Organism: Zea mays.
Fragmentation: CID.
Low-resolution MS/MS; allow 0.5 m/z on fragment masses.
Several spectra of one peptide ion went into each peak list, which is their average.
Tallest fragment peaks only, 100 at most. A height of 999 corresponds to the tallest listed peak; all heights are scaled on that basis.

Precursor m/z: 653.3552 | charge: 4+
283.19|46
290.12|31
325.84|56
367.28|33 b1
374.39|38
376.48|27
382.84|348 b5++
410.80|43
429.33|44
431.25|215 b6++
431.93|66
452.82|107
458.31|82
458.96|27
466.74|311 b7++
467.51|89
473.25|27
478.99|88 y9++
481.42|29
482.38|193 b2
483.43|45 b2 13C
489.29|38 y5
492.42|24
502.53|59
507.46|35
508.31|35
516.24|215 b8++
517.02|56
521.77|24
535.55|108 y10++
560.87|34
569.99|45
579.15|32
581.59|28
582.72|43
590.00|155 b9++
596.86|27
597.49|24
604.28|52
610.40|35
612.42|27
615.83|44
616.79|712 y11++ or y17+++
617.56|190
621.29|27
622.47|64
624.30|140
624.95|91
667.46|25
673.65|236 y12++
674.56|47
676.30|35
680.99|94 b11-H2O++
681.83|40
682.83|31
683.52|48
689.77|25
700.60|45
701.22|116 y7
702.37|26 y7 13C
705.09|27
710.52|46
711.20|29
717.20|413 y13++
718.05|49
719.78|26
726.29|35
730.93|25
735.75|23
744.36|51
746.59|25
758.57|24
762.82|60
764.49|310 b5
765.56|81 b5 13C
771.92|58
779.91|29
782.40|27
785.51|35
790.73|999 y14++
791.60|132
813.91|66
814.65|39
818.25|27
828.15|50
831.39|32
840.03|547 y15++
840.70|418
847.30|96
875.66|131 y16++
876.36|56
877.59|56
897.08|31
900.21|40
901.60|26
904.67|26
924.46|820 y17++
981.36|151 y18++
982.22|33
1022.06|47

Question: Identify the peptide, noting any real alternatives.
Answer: (tmt)-HDPANPAVFSIYLVRPDGSGLR, 0.99

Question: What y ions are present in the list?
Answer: y5, y7, y9, y10, y12, y13, y14, y15, y16, y17 and y18.

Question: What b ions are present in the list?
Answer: b1, b2, b5, b6, b7, b8 and b9.